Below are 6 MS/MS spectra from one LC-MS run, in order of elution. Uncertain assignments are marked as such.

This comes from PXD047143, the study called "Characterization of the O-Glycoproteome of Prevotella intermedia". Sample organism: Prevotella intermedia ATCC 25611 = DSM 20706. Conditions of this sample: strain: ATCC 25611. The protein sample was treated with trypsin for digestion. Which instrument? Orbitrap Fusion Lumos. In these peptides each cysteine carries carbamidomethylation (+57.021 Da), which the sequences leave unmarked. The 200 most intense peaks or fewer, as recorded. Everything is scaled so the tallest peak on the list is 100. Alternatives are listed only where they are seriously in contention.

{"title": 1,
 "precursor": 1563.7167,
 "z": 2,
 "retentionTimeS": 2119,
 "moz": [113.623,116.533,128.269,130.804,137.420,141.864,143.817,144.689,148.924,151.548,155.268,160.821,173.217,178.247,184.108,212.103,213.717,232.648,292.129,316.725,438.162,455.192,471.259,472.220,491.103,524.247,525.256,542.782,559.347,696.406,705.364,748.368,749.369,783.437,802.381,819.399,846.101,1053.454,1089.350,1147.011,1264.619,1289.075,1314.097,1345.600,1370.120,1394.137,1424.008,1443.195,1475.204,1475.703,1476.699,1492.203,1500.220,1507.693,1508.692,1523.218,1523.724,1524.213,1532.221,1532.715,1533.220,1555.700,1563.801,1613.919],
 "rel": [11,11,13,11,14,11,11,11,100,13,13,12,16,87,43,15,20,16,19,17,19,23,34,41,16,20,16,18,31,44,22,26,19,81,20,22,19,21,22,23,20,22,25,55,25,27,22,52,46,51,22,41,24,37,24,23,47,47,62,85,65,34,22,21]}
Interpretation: NPPYLYAM[Oxidation]SYNQM[Oxidation]HNSEATVSHALDIK
Reliability: highly likely
Mods: oxidation on M8 and oxidation on M13
Bond coverage: 7 of 26
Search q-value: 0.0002
Order not shown by the fragments: N1-P2, P3-Y4, L5-Y6, M8-V20, A23-K27
Marked peaks: 184.11 = a2, 212.10 = b2, 292.13 = b3-NH3, 455.19 = b4-NH3, 471.26 = int PPYL, 472.22 = b4, 559.35 = y5, 696.41 = y6, 705.36 = int PPYLYA, 748.37 = b6, 749.37 = b6 M+1, 783.44 = y7, 802.38 = b7-NH3, 819.40 = b7

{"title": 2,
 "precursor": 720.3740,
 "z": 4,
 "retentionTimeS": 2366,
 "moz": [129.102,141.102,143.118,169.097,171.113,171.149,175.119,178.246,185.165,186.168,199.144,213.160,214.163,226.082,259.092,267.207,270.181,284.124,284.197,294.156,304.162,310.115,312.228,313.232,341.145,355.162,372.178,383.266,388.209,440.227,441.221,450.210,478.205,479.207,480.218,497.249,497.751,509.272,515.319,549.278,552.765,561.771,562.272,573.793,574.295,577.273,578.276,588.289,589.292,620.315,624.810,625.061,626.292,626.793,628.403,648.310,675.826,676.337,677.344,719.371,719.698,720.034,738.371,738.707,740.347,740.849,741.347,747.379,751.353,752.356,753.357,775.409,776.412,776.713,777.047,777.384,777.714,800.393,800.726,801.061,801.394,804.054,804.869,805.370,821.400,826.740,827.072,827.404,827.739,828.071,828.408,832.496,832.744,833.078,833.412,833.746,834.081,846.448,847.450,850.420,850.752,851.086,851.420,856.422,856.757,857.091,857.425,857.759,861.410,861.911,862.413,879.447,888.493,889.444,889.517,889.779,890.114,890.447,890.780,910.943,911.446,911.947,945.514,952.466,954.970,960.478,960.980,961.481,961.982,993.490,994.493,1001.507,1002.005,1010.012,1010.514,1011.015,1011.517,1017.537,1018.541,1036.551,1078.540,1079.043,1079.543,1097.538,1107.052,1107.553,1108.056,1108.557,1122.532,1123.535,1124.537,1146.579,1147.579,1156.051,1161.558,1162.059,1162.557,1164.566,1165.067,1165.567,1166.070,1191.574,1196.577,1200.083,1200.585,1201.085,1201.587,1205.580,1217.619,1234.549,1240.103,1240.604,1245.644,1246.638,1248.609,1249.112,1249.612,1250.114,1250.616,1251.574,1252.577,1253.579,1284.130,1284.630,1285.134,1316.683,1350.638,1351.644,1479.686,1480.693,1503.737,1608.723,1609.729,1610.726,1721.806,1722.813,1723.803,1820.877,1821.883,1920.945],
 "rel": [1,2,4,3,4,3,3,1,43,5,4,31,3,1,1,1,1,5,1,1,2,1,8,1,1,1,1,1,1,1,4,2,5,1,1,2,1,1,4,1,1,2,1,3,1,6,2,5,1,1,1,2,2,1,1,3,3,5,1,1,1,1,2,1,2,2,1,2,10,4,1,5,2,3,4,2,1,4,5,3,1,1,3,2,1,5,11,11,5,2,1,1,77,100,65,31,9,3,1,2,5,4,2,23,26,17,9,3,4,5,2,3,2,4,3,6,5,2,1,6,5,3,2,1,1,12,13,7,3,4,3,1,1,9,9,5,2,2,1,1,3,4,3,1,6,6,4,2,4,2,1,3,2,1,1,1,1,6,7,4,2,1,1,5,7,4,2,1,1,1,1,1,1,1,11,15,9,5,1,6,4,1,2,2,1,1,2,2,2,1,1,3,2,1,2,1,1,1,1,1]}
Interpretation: IVVAPADGHVVVIEEVEENKYFHER
Reliability: almost certain
Mods: none
Bond coverage: 23 of 24
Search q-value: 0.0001
Order not shown by the fragments: I1-V2
Marked peaks: 141.10 = int AP-CO, 143.12 = int VA-CO, 169.10 = int AP, 171.11 = int VA, 171.15 = int VV-CO, 175.12 = y1, 185.17 = a2, 186.17 = a2 M+1, 199.14 = int VV, 213.16 = b2, 214.16 = b2 M+1, 259.09 = int EE, 270.18 = int VVA, 284.12 = int PAD, 294.16 = int GHV, 304.16 = y2, 310.12 = int DGH, 312.23 = b3, 313.23 = b3 M+1, 341.15 = int PADG, 355.16 = int APAD, 372.18 = int IEE, 383.27 = b4, 440.23 = y6(2+), 441.22 = y3, 478.21 = int PADGH, 479.21 = int PADGH M+1, 497.25 = y7(2+), 497.75 = y7(2+) M+1, 552.77 = y8-H2O(2+), 561.77 = y8(2+), 562.27 = y8(2+) M+1, 577.27 = int PADGHV, 578.28 = int PADGHV M+1, 588.29 = y4, 589.29 = y4 M+1, 626.29 = y9(2+), 626.79 = y9(2+) M+1, 675.83 = y10(2+), 738.37 = y18(3+), 738.71 = y18(3+) M+1, 740.35 = y11(2+), 740.85 = y11(2+) M+1, 741.35 = y11(2+) M+2, 751.35 = y5, 752.36 = y5 M+1, 753.36 = y5 M+2, 776.71 = y19(3+), 777.05 = y19(3+) M+1, 777.38 = y19(3+) M+2, 777.71 = y19(3+) M+3, 800.39 = y20(3+), 800.73 = y20(3+) M+1, 801.06 = y20(3+) M+2, 801.39 = y20(3+) M+3, 804.87 = y12(2+), 805.37 = y12(2+) M+1, 832.74 = y21(3+), 833.08 = y21(3+) M+1, 833.41 = y21(3+) M+2, 833.75 = y21(3+) M+3, 856.42 = y22(3+), 856.76 = y22(3+) M+1, 857.09 = y22(3+) M+2, 857.43 = y22(3+) M+3, 861.41 = y13(2+), 861.91 = y13(2+) M+1, 862.41 = y13(2+) M+2, 879.45 = y6, 889.44 = y23(3+), 889.78 = y23(3+) M+1, 890.11 = y23(3+) M+2, 890.45 = y23(3+) M+3, 910.94 = y14(2+), 911.45 = y14(2+) M+1, 911.95 = y14(2+) M+2, 960.48 = y15(2+), 960.98 = y15(2+) M+1, 961.48 = y15(2+) M+2, 961.98 = y15(2+) M+3, 993.49 = y7, 994.49 = y7 M+1, 1001.51 = y16-NH3(2+), 1002.01 = y16-NH3(2+) M+1, 1010.01 = y16(2+), 1010.51 = y16(2+) M+1, 1011.02 = y16(2+) M+2, 1011.52 = y16(2+) M+3, 1078.54 = y17(2+), 1079.04 = y17(2+) M+1, 1079.54 = y17(2+) M+2, 1107.05 = y18(2+), 1107.55 = y18(2+) M+1, 1108.06 = y18(2+) M+2, 1108.56 = y18(2+) M+3, 1122.53 = y8, 1123.54 = y8 M+1, 1124.54 = y8 M+2, 1156.05 = y19-NH3(2+), 1164.57 = y19(2+), 1165.07 = y19(2+) M+1, 1165.57 = y19(2+) M+2, 1166.07 = y19(2+) M+3, 1191.57 = y20-NH3(2+), 1200.08 = y20(2+), 1200.59 = y20(2+) M+1, 1201.09 = y20(2+) M+2, 1201.59 = y20(2+) M+3, 1234.55 = y9-NH3, 1240.10 = y21-NH3(2+), 1240.60 = y21-NH3(2+) M+1, 1248.61 = y21(2+), 1249.11 = y21(2+) M+1, 1249.61 = y21(2+) M+2, 1250.11 = y21(2+) M+3, 1251.57 = y9, 1252.58 = y9 M+1, 1253.58 = y9 M+2, 1284.13 = y22(2+), 1284.63 = y22(2+) M+1, 1285.13 = y22(2+) M+2, 1350.64 = y10, 1351.64 = y10 M+1, 1479.69 = y11, 1480.69 = y11 M+1, 1608.72 = y12, 1609.73 = y12 M+1, 1610.73 = y12 M+2, 1721.81 = y13, 1722.81 = y13 M+1, 1723.80 = y13 M+2, 1820.88 = y14, 1821.88 = y14 M+1

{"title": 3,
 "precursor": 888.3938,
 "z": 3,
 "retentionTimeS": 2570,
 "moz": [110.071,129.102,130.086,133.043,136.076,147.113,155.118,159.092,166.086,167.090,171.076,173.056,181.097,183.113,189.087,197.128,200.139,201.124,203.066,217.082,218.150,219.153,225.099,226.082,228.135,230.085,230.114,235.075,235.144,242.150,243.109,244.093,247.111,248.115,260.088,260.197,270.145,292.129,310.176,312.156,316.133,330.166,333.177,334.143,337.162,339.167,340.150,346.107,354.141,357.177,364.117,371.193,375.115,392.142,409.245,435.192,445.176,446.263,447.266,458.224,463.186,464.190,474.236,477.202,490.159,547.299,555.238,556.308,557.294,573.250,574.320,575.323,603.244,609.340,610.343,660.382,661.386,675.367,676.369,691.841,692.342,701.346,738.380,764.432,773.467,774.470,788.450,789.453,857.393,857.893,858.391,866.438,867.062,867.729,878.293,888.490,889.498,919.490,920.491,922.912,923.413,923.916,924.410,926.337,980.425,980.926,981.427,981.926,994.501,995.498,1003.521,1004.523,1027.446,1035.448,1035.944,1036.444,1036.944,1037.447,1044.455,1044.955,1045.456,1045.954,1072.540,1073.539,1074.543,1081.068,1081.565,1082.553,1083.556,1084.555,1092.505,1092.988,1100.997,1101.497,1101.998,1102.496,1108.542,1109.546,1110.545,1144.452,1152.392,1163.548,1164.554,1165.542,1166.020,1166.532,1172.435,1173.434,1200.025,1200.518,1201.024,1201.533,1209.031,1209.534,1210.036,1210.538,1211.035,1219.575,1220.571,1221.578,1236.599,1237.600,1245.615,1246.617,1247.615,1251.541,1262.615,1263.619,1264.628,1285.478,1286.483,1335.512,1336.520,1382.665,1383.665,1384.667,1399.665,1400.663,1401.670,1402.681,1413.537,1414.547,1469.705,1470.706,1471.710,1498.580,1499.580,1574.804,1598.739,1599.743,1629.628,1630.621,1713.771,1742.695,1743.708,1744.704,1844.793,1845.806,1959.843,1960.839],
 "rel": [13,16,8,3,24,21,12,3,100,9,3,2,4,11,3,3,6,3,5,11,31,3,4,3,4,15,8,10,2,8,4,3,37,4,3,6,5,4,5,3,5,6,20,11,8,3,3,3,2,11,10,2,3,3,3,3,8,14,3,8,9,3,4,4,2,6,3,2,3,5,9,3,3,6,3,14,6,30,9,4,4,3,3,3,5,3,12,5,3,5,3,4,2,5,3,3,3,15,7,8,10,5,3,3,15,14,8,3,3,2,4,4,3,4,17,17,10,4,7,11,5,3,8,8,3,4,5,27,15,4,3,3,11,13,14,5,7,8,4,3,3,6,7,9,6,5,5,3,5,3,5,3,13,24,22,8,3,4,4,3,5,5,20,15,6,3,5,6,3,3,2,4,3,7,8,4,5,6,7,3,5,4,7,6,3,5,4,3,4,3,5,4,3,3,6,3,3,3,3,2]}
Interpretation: VM[Oxidation]SELQDMDESHYYMITQLDAK
Reliability: almost certain
Mods: oxidation on M2
Bond coverage: 20 of 21
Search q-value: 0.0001
Order not shown by the fragments: V1-M2
Marked peaks: 110.07 = imm(H), 129.10 = y1-H2O, 130.09 = y1-NH3, 136.08 = imm(Y), 147.11 = y1, 183.11 = b2-CH4SO, 189.09 = int SE-CO, 200.14 = y2-H2O, 201.12 = y2-NH3, 217.08 = int SE, 218.15 = y2, 219.15 = y2 M+1, 225.10 = int SH, 230.11 = int TQ, 235.08 = int M[Oxidation]S, 242.15 = int LQ, 244.09 = int QD, 247.11 = b2, 248.12 = b2 M+1, 270.15 = b3-CH4SO, 312.16 = int SEL-H2O, 316.13 = b3-H2O, 330.17 = int SEL, 333.18 = y3, 334.14 = b3, 346.11 = int M[Oxidation]SE-H2O, 354.14 = int ESH, 357.18 = int LQD, 364.12 = int M[Oxidation]SE, 371.19 = int ELQ, 435.19 = a4, 445.18 = b4-H2O, 446.26 = y4, 447.27 = y4 M+1, 458.22 = int SELQ, 463.19 = b4, 464.19 = int HYY, 474.24 = int MITQ, 477.20 = int M[Oxidation]SEL, 490.16 = int QDMD, 556.31 = y5-H2O, 557.29 = y5-NH3, 574.32 = y5, 575.32 = y5 M+1, 675.37 = y6, 676.37 = y6 M+1, 691.84 = y11(2+), 692.34 = y11(2+) M+1, 788.45 = y7, 789.45 = y7 M+1, 857.39 = y14(2+), 857.89 = y14(2+) M+1, 858.39 = y14(2+) M+2, 867.06 = parent-CH4SO(3+), 919.49 = y8, 920.49 = y8 M+1, 922.91 = y15(2+), 923.41 = y15(2+) M+1, 923.92 = y15(2+) M+2, 924.41 = y15(2+) M+3, 980.43 = y16(2+), 980.93 = y16(2+) M+1, 981.43 = y16(2+) M+2, 981.93 = y16(2+) M+3, 1035.45 = y17-H2O(2+), 1035.94 = y17-NH3(2+), 1036.44 = y17-NH3(2+) M+1, 1036.94 = y17-NH3(2+) M+2, 1037.45 = y17-NH3(2+) M+3, 1044.46 = y17(2+), 1044.96 = y17(2+) M+1, 1045.46 = y17(2+) M+2, 1045.95 = y17(2+) M+3, 1082.55 = y9, 1083.56 = y9 M+1, 1084.56 = y9 M+2, 1101.00 = y18(2+), 1101.50 = y18(2+) M+1, 1102.00 = y18(2+) M+2, 1102.50 = y18(2+) M+3, 1200.03 = y20-H2O(2+), 1200.52 = y20-H2O(2+) M+1, 1201.02 = y20-H2O(2+) M+2, 1201.53 = y20-H2O(2+) M+3, 1209.03 = y20(2+), 1209.53 = y20(2+) M+1, 1210.04 = y20(2+) M+2, 1210.54 = y20(2+) M+3, 1245.62 = y10, 1246.62 = y10 M+1, 1247.62 = y10 M+2, 1382.67 = y11, 1383.67 = y11 M+1, 1384.67 = y11 M+2, 1469.71 = y12, 1470.71 = y12 M+1, 1471.71 = y12 M+2, 1598.74 = y13, 1599.74 = y13 M+1, 1713.77 = y14, 1959.84 = y16, 1960.84 = y16 M+1
Likely co-fragmented peptide: AQHPLILDDCVYQNQQEYWLK (3+), giving 260.20 = y2, 337.16 = b3, 547.30 = b5, 609.34 = y4, 660.38 = b6, 738.38 = y5, 773.47 = b7, 866.44 = y6, 888.49 = b8, 994.50 = y7, 1003.52 = b9, 1108.54 = y8, 1163.55 = b10, 1236.60 = y9, 1262.62 = b11, 1399.67 = y10

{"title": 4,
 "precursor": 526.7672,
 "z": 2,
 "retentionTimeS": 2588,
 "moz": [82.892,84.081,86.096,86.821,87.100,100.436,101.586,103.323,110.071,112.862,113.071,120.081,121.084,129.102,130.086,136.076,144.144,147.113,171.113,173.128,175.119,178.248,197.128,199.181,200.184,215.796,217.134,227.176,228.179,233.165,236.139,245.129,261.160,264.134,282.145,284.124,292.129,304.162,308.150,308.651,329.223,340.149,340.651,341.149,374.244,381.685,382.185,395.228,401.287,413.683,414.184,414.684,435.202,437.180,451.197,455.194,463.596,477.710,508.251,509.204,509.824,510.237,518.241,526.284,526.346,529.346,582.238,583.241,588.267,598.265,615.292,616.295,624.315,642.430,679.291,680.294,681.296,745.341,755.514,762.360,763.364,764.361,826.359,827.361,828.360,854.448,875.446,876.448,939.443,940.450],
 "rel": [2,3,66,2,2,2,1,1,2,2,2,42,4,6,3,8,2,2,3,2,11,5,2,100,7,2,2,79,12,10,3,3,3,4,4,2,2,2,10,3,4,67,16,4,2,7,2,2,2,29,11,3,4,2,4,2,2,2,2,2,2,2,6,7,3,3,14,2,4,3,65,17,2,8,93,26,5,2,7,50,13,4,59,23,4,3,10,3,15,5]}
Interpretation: ILFPM[Oxidation]MER
Reliability: about even
Runners-up: ILFPMM[Oxidation]ER - about even
Marked peaks (first sequence): 86.10 = imm(L/I), 87.10 = imm(L/I) M+1, 120.08 = imm(F), 121.08 = imm(F) M+1, 175.12 = y1, 199.18 = a2, 200.18 = a2 M+1, 217.13 = int FP-CO, 227.18 = b2, 228.18 = b2 M+1, 233.17 = int LF-CO, 245.13 = int FP, 261.16 = int LF, 304.16 = y2, 308.15 = y5-CH4SO(2+), 308.65 = y5-CH4SO(2+) M+1, 340.15 = y5(2+), 340.65 = y5(2+) M+1, 341.15 = y5(2+) M+2, 374.24 = b3, 381.69 = y6-CH4SO(2+), 382.19 = y6-CH4SO(2+) M+1, 413.68 = y6(2+), 414.18 = y6(2+) M+1, 414.68 = y6(2+) M+2, 435.20 = y3, 518.24 = y4-CH4SO, 582.24 = y4, 583.24 = y4 M+1, 615.29 = y5-CH4SO, 616.30 = y5-CH4SO M+1, 679.29 = y5, 680.29 = y5 M+1, 681.30 = y5 M+2, 762.36 = y6-CH4SO, 763.36 = y6-CH4SO M+1, 764.36 = y6-CH4SO M+2, 826.36 = y6, 827.36 = y6 M+1, 828.36 = y6 M+2, 875.45 = y7-CH4SO, 876.45 = y7-CH4SO M+1, 939.44 = y7, 940.45 = y7 M+1

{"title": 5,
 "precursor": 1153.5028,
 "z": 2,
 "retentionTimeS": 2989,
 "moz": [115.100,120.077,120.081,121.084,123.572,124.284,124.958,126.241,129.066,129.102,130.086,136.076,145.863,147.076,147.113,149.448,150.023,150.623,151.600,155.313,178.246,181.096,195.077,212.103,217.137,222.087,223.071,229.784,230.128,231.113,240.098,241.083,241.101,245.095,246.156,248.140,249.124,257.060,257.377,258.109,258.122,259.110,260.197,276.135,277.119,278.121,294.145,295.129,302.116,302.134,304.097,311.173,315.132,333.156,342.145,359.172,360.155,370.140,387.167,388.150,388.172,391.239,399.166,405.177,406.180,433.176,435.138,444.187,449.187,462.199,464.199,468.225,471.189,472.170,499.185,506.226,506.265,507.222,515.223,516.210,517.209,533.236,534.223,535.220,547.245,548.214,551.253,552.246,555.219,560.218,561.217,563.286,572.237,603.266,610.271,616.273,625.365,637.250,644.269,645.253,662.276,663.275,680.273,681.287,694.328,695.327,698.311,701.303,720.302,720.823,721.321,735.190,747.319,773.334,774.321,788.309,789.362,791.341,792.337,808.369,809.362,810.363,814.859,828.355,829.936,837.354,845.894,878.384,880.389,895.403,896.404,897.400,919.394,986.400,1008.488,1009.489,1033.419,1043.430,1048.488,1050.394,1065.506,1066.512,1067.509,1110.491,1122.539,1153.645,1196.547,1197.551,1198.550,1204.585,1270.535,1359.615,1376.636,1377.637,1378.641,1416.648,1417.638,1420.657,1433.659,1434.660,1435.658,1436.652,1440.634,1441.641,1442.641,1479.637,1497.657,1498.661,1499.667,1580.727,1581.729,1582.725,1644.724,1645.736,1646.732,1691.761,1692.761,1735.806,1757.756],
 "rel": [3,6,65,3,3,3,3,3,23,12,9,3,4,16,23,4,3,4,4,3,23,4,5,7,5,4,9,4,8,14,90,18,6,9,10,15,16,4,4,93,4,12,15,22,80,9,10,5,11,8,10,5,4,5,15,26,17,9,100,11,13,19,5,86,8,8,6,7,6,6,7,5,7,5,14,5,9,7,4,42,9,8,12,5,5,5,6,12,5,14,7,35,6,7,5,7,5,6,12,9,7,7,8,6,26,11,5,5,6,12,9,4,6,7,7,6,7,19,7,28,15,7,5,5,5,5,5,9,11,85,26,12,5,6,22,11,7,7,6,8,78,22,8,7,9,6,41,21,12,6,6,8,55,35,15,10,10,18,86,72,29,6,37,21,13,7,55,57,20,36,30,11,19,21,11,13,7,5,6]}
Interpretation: EQFEQFGPM[Oxidation]MGLSNMGDMIK
Reliability: highly likely
Mods: oxidation on M9
Bond coverage: 17 of 19
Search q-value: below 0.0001
Order not shown by the fragments: E1-Q2, P8-M9
Marked peaks: 120.08 = imm(F), 121.08 = imm(F) M+1, 129.10 = y1-H2O, 130.09 = y1-NH3, 147.11 = y1, 240.10 = b2-H2O, 241.08 = b2-NH3, 241.10 = b2-H2O M+1, 245.10 = int PM[Oxidation], 248.14 = int QF-CO, 249.12 = int FE-CO, 258.11 = b2, 259.11 = int FE-H2O, 260.20 = y2, 276.14 = int QF, 277.12 = int FE, 278.12 = int FE M+1, 302.12 = int GPM[Oxidation], 304.10 = int MGD, 333.16 = int QFG, 387.17 = b3-H2O, 388.15 = b3-NH3, 388.17 = b3-H2O M+1, 391.24 = y3, 405.18 = b3, 406.18 = b3 M+1, 435.14 = int MGDM, 449.19 = int FGPM[Oxidation], 462.20 = int EQFG, 506.23 = a4, 506.27 = y4, 516.21 = b4-H2O, 517.21 = b4-H2O M+1, 533.24 = int QFEQ, 534.22 = b4, 552.25 = int FEQF, 563.29 = y5, 644.27 = b5-H2O, 645.25 = b5-NH3, 662.28 = b5, 694.33 = y6, 695.33 = y6 M+1, 720.82 = y13(2+), 721.32 = y13(2+) M+1, 791.34 = b6-H2O, 808.37 = y7, 878.38 = y8-NH3, 895.40 = y8, 896.40 = y8 M+1, 897.40 = y8 M+2, 1008.49 = y9, 1009.49 = y9 M+1, 1048.49 = y10-NH3, 1065.51 = y10, 1066.51 = y10 M+1, 1067.51 = y10 M+2, 1196.55 = y11, 1197.55 = y11 M+1, 1198.55 = y11 M+2, 1376.64 = y13-CH4SO, 1377.64 = y13-CH4SO M+1, 1378.64 = y13-CH4SO M+2, 1433.66 = y14-CH4SO, 1434.66 = y14-CH4SO M+1, 1435.66 = y14-CH4SO M+2, 1436.65 = y14-CH4SO M+3, 1440.63 = y13, 1441.64 = y13 M+1, 1442.64 = y13 M+2, 1479.64 = y14-H2O, 1497.66 = y14, 1498.66 = y14 M+1, 1499.67 = y14 M+2, 1580.73 = y15-CH4SO, 1581.73 = y15-CH4SO M+1, 1582.73 = y15-CH4SO M+2, 1644.72 = y15, 1645.74 = y15 M+1, 1646.73 = y15 M+2

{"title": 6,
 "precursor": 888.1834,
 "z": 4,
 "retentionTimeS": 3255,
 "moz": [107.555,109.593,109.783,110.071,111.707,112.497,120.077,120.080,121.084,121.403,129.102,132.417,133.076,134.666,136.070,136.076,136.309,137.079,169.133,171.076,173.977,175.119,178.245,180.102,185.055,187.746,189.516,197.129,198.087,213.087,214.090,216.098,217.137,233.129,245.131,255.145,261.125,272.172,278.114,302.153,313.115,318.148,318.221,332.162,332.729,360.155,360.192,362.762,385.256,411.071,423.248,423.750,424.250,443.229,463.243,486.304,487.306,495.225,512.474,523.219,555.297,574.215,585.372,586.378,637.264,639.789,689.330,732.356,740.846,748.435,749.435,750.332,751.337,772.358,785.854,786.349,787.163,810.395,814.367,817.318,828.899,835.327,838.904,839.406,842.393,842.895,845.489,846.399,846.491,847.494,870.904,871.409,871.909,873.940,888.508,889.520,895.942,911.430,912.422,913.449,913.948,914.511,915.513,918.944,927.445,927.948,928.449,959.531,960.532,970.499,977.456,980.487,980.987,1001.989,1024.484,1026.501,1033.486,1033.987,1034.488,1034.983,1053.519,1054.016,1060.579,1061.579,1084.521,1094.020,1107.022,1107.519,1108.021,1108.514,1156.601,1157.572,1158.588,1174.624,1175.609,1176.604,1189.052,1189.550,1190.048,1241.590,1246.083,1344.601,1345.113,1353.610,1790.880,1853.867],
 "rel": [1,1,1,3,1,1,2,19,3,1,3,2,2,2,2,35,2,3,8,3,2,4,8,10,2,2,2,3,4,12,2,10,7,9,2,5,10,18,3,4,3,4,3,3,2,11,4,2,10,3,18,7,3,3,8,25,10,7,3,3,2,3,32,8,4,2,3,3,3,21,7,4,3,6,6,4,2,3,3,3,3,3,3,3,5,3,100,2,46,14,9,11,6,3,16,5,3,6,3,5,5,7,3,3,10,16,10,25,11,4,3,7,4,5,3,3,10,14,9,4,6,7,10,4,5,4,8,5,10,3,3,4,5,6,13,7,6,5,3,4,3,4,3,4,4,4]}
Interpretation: LM[Oxidation]GMGIFCHELGHALGLPDFYNTNPYVTLPR
Reliability: about even
Runners-up: LMGM[Oxidation]GIFCHELGHALGLPDFYNTNPYVTLPR - about even
Marked peaks (first sequence): 110.07 = imm(H), 120.08 = imm(F), 121.08 = imm(F) M+1, 136.08 = imm(Y), 137.08 = imm(Y) M+1, 175.12 = y1, 197.13 = b2-CH4SO, 198.09 = int NT-H2O, 213.09 = int PD, 214.09 = int PD M+1, 216.10 = int NT, 233.13 = a2, 255.15 = y2-NH3, 261.13 = b2, 272.17 = y2, 278.11 = int YN, 302.15 = int MGI, 318.15 = b3, 360.16 = int PDF, 360.19 = int PYV, 385.26 = y3, 423.25 = y7(2+), 423.75 = y7(2+) M+1, 424.25 = y7(2+) M+2, 486.30 = y4, 487.31 = y4 M+1, 523.22 = int PDFY, 555.30 = b6-CH4SO, 585.37 = y5, 586.38 = y5 M+1, 637.26 = int PDFYN, 689.33 = b19(3+), 748.44 = y6, 749.44 = y6 M+1, 750.33 = b13(2+), 785.85 = b14(2+), 786.35 = b14(2+) M+1, 842.39 = b15(2+), 842.90 = b15(2+) M+1, 845.49 = y7, 846.49 = y7 M+1, 847.49 = y7 M+2, 870.90 = b16(2+), 871.41 = b16(2+) M+1, 871.91 = b16(2+) M+2, 927.45 = b17(2+), 927.95 = b17(2+) M+1, 928.45 = b17(2+) M+2, 959.53 = y8, 960.53 = y8 M+1, 1024.48 = b19-H2O(2+), 1033.49 = b19(2+), 1033.99 = b19(2+) M+1, 1034.49 = b19(2+) M+2, 1034.98 = b19(2+) M+3, 1060.58 = y9, 1061.58 = y9 M+1, 1107.02 = b20(2+), 1107.52 = b20(2+) M+1, 1108.02 = b20(2+) M+2, 1108.51 = b20(2+) M+3, 1156.60 = y10-H2O, 1174.62 = y10, 1344.60 = b12-H2O